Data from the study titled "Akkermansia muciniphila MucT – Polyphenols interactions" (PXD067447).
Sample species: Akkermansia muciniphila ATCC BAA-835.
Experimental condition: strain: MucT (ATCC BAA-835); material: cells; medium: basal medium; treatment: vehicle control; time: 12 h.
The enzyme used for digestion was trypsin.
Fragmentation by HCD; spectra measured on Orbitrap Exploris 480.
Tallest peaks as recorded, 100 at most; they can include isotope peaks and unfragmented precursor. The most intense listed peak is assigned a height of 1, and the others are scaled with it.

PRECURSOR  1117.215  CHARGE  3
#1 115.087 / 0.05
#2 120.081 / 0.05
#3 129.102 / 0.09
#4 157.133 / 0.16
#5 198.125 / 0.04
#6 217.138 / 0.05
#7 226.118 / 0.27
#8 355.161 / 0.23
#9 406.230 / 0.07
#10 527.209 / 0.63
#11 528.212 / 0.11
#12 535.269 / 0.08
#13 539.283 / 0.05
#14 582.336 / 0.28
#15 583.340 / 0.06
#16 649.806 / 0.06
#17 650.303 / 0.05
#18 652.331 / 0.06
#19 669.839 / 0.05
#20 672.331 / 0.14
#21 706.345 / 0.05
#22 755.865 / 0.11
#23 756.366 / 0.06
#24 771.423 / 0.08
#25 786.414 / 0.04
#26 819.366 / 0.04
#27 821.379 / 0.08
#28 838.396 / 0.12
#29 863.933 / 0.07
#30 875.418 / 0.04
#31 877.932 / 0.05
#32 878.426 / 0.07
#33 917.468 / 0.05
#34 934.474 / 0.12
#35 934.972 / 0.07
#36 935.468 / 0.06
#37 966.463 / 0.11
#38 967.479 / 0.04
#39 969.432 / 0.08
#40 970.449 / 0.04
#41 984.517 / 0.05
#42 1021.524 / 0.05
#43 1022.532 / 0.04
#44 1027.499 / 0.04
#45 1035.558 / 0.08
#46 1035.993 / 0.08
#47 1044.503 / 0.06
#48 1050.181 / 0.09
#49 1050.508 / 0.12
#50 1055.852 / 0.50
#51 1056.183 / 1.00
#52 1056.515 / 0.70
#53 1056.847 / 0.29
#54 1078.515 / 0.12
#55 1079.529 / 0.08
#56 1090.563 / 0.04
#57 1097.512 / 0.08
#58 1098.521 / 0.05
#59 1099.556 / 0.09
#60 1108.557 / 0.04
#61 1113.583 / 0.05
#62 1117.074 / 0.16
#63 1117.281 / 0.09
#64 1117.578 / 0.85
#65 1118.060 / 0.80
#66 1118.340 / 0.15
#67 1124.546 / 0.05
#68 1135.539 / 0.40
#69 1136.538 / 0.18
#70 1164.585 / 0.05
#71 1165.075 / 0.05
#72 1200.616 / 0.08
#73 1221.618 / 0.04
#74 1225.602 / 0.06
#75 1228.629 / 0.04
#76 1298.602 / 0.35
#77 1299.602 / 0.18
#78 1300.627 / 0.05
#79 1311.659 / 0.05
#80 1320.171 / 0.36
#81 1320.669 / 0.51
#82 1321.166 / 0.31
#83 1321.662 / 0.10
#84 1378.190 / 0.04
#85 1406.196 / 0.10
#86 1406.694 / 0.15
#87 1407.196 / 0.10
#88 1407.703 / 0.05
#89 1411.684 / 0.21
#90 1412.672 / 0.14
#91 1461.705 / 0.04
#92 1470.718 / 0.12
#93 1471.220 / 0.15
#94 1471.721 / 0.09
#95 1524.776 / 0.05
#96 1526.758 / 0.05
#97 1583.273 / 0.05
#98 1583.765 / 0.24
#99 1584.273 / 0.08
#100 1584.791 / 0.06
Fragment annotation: [(129.10, "y1-18"), (157.13, "a2"), (355.16, "internal PQE"), (406.23, "y4"), (527.21, "internal PQEGD"), (528.21, "internal PQEGD 13C"), (535.27, "y5"), (539.28, "b5"), (649.81, "y12(2+)"), (650.30, "y12(2+) 13C"), (672.33, "y6"), (706.35, "y13(2+)"), (934.47, "y8"), (1055.85, "y29(3+)"), (1056.18, "y29(3+) 13C"), (1056.52, "y29(3+) 13C2"), (1056.85, "y29(3+) 13C3"), (1078.52, "y10"), (1099.56, "b20-17(2+)"), (1135.54, "y11"), (1136.54, "y11 13C"), (1164.59, "y21(2+)"), (1298.60, "y12"), (1299.60, "y12 13C"), (1311.66, "y24-17(2+)"), (1320.17, "y24(2+)"), (1320.67, "y24(2+) 13C"), (1321.17, "y24(2+) 13C2"), (1321.66, "y24(2+) 13C3"), (1406.20, "y26(2+)"), (1406.69, "y26(2+) 13C"), (1407.20, "y26(2+) 13C2"), (1407.70, "y26(2+) 13C3"), (1411.68, "y13"), (1461.71, "y27-18(2+)"), (1470.72, "y27(2+)"), (1471.22, "y27(2+) 13C"), (1471.72, "y27(2+) 13C2"), (1524.78, "y14"), (1583.27, "y29(2+)")]
Shortlist: {"ALPQEGDPTLMQKIGDMILYGGSYVHETASK": 0.90}
Mods: none | Matched intensity: 57% | From protein: Signal peptidase I (Amuc_1465, B2UL14) | Organism: Akkermansia muciniphila | Measured neutral mass: 3348.623 Da | Residues the ladder does not order: A1-L2, P3-Q4, G6-D7, P8-L10, M11-M17, G22-S23, Y24-V25, T28-K31